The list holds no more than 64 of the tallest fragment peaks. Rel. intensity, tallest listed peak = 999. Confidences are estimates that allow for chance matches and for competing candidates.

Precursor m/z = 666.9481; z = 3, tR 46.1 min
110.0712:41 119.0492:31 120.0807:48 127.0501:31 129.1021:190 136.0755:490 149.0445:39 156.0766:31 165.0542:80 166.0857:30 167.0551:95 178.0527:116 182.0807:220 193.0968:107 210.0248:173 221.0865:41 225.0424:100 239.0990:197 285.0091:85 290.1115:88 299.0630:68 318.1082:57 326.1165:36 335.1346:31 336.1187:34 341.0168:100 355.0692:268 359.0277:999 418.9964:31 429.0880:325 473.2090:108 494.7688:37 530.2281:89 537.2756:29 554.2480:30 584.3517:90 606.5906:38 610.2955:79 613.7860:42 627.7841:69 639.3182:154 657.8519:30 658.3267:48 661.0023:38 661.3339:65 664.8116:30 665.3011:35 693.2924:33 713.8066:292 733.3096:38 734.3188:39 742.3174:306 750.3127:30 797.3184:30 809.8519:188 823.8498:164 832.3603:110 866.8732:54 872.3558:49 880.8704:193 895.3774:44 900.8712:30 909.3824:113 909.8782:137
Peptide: RGGSDGYGSGRGFGDGYNGY
Estimated confidence: firm
Modifications: none; Chemical formula: C84H115N27O31; Theoretical neutral mass: 1997.8252 Da; Intensity explained: 39%; Cleavages seen: 11 of 19; Precursor neutral mass: 1997.822 Da; Order not fixed by the main ion series: R1-D5, S9-G12, G14-D15
What each peak is:
110.0712 41 none
119.0492 31 none
120.0807 48 F immonium
127.0501 31 none
129.1021 190 none
136.0755 490 Y immonium
149.0445 39 none
156.0766 31 none
165.0542 80 none
166.0857 30 none
167.0551 95 none
178.0527 116 none
182.0807 220 y1
193.0968 107 none
210.0248 173 none
221.0865 41 none
225.0424 100 none
239.0990 197 y2
285.0091 85 none
290.1115 88 none
299.0630 68 none
318.1082 57 none
326.1165 36 none
335.1346 31 y3-H2O
336.1187 34 y3-NH3
341.0168 100 none
355.0692 268 none
359.0277 999 none
418.9964 31 none
429.0880 325 none
473.2090 108 b5
494.7688 37 none
530.2281 89 b6
537.2756 29 none
554.2480 30 b12^2
584.3517 90 none
606.5906 38 none
610.2955 79 none
613.7860 42 none
627.7841 69 b13^2
639.3182 154 none
657.8519 30 none
658.3267 48 none
661.0023 38 none
661.3339 65 none
664.8116 30 none
665.3011 35 a7
693.2924 33 b7
713.8066 292 b15^2
733.3096 38 b16-H2O^2
734.3188 39 none
742.3174 306 b16^2
750.3127 30 b8
797.3184 30 none
809.8519 188 none
823.8498 164 b17^2
832.3603 110 none
866.8732 54 none
872.3558 49 b18-NH3^2
880.8704 193 b18^2
895.3774 44 none
900.8712 30 b19-NH3^2
909.3824 113 b19^2
909.8782 137 b19^2 M+1

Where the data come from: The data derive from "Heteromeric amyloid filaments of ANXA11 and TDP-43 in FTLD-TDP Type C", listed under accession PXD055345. Sample species: Homo sapiens. Sarkosyl-insoluble filaments were extracted from cortex of individuals with FTLD-TDP Type C and analysed by chymotryptic peptide mass spectrometry. The aim was to identify the proteins that make up the filaments, including ANXA11 together with TDP-43. Runs are STAGE-tip peptide fractions from two individuals. Recorded for this sample: material: prefrontal cortex, sarkosyl-insoluble filament extract; clinical group: FTLD-TDP type C; extract: sarkosyl-insoluble, chymotrypsin digest; fraction: 2. Protein cleavage by chymotrypsin. Instrument and fragmentation method: Q Exactive Plus, HCD.